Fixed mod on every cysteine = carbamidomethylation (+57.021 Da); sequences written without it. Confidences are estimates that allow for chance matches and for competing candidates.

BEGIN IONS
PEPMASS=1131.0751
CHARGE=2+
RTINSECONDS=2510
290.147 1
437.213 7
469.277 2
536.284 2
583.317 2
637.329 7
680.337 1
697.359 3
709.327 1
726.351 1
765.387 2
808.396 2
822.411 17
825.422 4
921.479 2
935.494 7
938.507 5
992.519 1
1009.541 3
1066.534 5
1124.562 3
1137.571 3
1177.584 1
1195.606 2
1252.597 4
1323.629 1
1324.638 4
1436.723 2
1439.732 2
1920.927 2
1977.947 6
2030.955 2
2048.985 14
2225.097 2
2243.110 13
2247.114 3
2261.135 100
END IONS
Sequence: VIAGGANNQLADAMIGQTVFDR
Match probability: 99%
Modifications: none; Molecular formula: C96H157N29O32S; Precursor mass error: +3.8 ppm; Matched intensity: 90%; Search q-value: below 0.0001; Residues whose order the peaks leave open: V1-I2, G5-A6, D21-R22
Peaks accounted for: 290.147 -> y(2); 437.213 -> y(3); 469.277 -> b(6); 536.284 -> y(4); 583.317 -> b(7); 637.329 -> y(5); 680.337 -> b(8)-NH3; 697.359 -> b(8); 765.387 -> y(6); 808.396 -> b(9)-NH3; 822.411 -> y(7); 825.422 -> b(9); 921.479 -> b(10)-NH3; 935.494 -> y(8); 938.507 -> b(10); 992.519 -> b(11)-NH3; 1009.541 -> b(11); 1066.534 -> y(9); 1124.562 -> b(12); 1137.571 -> y(10); 1177.584 -> b(13)-H2O; 1195.606 -> b(13); 1252.597 -> y(11); 1323.629 -> y(12); 1436.723 -> y(13); 1439.732 -> b(15); 1920.927 -> y(18); 1977.947 -> y(19); 2030.955 -> y(20)-H2O; 2048.985 -> y(20); 2261.135 -> parent

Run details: In terms of species, the sample is from Caulobacter vibrioides NA1000. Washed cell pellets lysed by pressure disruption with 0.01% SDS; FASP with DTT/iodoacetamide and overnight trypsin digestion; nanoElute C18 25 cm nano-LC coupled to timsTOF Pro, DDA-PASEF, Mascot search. Recorded for this sample: strain: NA1000; material: whole cells. Peptides were generated by digestion with trypsin. For these measurements the instrument was timsTOF Pro.